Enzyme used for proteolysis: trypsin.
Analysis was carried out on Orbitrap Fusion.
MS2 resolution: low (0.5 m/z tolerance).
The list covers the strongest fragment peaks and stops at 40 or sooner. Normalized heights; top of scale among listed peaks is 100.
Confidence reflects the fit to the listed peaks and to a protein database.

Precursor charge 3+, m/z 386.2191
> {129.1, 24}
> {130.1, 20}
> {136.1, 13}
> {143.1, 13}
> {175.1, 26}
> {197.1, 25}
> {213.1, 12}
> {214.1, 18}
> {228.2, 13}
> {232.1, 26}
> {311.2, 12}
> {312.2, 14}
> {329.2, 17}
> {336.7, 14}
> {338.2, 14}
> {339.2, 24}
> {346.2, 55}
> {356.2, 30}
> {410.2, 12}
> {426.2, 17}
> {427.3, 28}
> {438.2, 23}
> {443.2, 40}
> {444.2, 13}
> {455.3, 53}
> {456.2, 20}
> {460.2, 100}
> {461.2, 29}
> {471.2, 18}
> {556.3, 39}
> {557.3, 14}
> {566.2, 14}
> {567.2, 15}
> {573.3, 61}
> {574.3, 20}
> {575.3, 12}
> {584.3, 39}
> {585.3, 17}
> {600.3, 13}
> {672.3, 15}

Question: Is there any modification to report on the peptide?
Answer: Modifications to report: none.

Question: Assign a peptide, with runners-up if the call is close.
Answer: KLNVELNNGR
Confidence: confident

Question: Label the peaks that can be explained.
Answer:
* 175.1 = y1
* 232.1 = y2
* 346.2 = y3
* 460.2 = y4
* 573.3 = y5
* 356.2 = b3
* 455.3 = b4
* 228.2 = b4 2+
* 584.3 = b5
* 329.2 = y3-NH3
* 443.2 = y4-NH3
* 338.2 = b3-H2O
* 339.2 = b3-NH3
* 438.2 = b4-NH3
* 427.3 = a4
* 214.1 = a2 or y2-H2O
* 444.2 = y4-NH3 isotope
* 456.2 = b4 isotope
* 461.2 = y4 isotope
* 574.3 = y5 isotope
* 585.3 = b5 isotope